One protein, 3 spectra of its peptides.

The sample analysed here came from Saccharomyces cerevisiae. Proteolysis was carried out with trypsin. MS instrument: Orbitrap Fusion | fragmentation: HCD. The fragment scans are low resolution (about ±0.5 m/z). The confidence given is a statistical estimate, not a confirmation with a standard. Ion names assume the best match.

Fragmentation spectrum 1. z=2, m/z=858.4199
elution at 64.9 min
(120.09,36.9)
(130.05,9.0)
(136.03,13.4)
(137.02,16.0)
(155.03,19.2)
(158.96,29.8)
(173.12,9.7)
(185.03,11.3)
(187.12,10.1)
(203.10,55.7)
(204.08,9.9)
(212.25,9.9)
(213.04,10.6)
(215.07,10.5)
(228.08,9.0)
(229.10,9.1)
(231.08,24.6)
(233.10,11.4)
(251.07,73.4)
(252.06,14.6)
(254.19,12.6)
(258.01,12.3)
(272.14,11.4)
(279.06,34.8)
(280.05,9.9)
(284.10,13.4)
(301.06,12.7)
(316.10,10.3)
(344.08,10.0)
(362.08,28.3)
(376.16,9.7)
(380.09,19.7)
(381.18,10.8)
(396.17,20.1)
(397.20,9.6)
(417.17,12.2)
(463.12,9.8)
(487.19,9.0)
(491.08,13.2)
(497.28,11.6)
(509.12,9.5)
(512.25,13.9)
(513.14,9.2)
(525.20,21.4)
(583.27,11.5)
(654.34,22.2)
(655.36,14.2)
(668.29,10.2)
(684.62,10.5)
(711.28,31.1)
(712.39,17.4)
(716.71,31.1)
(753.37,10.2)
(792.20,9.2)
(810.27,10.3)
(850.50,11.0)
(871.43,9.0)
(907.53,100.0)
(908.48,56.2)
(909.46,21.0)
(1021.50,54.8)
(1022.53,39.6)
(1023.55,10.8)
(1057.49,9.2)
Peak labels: 907.53 (y8); 251.07 (a2); 908.48 (y8+i); 1021.50 (y9); 1022.53 (y9+i); 279.06 (b2); 711.28 (y6); 158.96 (imm. W); 362.08 (b3-H2O); 525.20 (y5); 396.17 (y4); 380.09 (b3); 155.03 (y1); 712.39 (y6+i); 137.02 (y1-H2O); 491.08 (b4-H2O); 254.19 (y2); 810.27 (y7); 509.12 (b4); 792.20 (b6-NH3)
Best candidate: FMTEWNPVWEAAVK[Label:13C(6)15N(2)], very high

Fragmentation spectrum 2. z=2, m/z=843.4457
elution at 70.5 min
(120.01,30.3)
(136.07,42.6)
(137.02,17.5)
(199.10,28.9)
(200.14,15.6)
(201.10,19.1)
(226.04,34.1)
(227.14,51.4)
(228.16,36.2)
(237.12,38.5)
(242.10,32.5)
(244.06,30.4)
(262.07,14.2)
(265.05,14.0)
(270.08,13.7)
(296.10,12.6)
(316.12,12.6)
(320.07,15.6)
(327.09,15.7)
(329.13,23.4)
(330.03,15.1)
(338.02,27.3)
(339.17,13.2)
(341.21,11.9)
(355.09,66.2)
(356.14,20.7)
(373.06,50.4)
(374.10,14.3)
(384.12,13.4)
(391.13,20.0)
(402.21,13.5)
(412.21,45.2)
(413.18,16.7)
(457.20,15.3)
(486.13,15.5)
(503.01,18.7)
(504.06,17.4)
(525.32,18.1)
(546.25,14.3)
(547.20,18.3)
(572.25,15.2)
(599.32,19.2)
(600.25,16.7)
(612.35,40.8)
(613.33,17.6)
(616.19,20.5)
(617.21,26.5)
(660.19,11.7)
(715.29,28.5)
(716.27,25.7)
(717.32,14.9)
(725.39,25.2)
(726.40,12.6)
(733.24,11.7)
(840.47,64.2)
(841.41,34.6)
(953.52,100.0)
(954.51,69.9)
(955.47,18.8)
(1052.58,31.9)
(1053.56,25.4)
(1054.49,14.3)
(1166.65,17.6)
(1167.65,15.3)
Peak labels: 953.52 (y9); 954.51 (y9+i); 355.09 (b3-H2O or y3); 840.47 (y8); 373.06 (b3); 412.21 (y4); 612.35 (y6); 841.41 (y8+i); 226.04 (b2-H2O); 242.10 (y2); 1052.58 (y10); 244.06 (b2); 120.01 (imm. F); 715.29 (b6-H2O); 617.21 (b5-NH3); 1053.56 (y10+i); 725.39 (y7); 616.19 (b5-H2O); 525.32 (y5); 1166.65 (y11); 613.33 (y6+i); 413.18 (y4+i); 1167.65 (y11+i); 374.10 (b3+i); 726.40 (y7+i); 733.24 (b6)
Best candidate: ENEFNVIDISLGLSK[Label:13C(6)15N(2)], very high

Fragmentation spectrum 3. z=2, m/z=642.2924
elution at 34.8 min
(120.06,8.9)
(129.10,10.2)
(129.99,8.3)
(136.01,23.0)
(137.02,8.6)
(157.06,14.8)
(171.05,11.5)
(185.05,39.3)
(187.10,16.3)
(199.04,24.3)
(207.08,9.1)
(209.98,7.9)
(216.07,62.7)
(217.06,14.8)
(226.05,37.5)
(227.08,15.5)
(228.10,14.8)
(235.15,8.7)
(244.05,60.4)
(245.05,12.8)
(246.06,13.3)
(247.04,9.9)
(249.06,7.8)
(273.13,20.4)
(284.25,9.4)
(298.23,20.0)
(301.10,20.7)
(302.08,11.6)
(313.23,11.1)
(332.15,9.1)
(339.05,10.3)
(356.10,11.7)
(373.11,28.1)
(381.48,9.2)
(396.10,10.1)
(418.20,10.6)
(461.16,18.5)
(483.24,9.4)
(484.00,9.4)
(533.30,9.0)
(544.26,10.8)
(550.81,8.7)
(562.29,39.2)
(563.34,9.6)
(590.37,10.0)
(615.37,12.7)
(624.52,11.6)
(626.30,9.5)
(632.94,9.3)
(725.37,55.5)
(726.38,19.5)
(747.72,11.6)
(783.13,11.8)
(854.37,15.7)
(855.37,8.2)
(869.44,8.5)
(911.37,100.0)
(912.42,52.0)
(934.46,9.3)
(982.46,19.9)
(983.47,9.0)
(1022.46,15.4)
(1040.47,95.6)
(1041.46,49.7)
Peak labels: 911.37 (y7); 1040.47 (y8); 216.07 (a2); 244.05 (b2); 725.37 (y5); 912.42 (y7+i); 1041.46 (y8+i); 185.05 (y1); 562.29 (y4); 226.05 (b2-H2O); 373.11 (b3); 136.01 (imm. Y); 298.23 (y2); 726.38 (y5+i); 461.16 (y3); 854.37 (y6); 1022.46 (y8-H2O); 356.10 (b3-NH3); 544.26 (y4-H2O); 563.34 (y4+i); 855.37 (y6+i)
Best candidate: NEEGEYTYLR[Label:13C(6)15N(4)], very high

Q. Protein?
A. FACT complex subunit SPT16 (SPT16, P32558).

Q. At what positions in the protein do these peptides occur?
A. FMTEWNPVWEAAVK (143-156), ENEFNVIDISLGLSK (157-171), NEEGEYTYLR (584-593).

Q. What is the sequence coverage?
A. Coverage = 39/1035 residues = 4%.